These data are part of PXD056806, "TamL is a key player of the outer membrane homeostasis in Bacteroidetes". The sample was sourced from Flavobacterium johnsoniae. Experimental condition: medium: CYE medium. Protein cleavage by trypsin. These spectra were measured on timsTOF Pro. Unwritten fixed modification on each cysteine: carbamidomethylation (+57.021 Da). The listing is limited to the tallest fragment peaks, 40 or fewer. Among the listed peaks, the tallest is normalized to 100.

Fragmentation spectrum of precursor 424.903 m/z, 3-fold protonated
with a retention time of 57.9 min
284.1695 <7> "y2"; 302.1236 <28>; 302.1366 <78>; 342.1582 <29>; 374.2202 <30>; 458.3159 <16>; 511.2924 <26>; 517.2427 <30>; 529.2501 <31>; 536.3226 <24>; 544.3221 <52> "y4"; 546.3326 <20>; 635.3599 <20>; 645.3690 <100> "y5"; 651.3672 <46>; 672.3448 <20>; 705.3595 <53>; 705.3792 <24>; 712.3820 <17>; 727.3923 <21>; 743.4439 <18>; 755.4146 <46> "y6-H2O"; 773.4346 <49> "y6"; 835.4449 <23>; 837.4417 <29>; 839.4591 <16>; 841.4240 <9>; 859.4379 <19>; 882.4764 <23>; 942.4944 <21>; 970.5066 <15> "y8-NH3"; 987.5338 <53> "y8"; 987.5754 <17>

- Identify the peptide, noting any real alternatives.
  VSVDVQTIFHK [99%]

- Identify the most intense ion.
  The annotation at m/z 645.3690 is y5, which stands for the last 5 residues (TIFHK), charge 1+.

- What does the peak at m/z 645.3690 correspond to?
  You are looking at y5 at m/z 645.3690, which corresponds to the last 5 residues (TIFHK), charge 1+.

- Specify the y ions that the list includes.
  y2, y4, y5, y6 and y8.

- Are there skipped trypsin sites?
  Missed sites: 0.